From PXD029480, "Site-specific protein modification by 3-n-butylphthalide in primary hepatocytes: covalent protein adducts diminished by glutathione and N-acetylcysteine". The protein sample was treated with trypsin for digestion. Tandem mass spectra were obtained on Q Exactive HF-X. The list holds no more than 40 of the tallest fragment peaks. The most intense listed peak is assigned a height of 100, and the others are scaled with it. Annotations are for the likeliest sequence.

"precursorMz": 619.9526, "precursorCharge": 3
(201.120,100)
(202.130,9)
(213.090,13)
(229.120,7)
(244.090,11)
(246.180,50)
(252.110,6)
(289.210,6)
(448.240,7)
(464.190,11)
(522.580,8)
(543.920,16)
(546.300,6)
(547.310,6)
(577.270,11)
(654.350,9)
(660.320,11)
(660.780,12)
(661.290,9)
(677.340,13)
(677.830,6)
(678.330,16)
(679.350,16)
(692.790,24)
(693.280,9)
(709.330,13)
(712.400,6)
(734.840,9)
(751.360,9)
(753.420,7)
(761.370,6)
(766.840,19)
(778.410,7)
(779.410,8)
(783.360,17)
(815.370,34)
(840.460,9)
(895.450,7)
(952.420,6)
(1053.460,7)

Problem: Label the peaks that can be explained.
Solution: 201.120 (a2), 229.120 (b2), 246.180 (y2), 252.110 (int. GGH), 448.240 (y4), 464.190 (int. PDGGH), 577.270 (y5-18), 709.330 (y13^2), 734.840 (y14-64^2), 751.360 (y7-64), 766.840 (y14^2), 815.370 (y7), 952.420 (y8), 1053.460 (y9)

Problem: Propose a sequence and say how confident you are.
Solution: DLPDGGHLTHGYM[Oxidation]SDVK, probability 0.99

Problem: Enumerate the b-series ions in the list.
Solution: b2.

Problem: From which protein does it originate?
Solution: Serine hydroxymethyltransferase (Shmt2, A6HQW0), residues 165 to 181.

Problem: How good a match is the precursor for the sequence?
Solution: That is an error of -0.2 ppm, since the calculated m/z is 619.9527.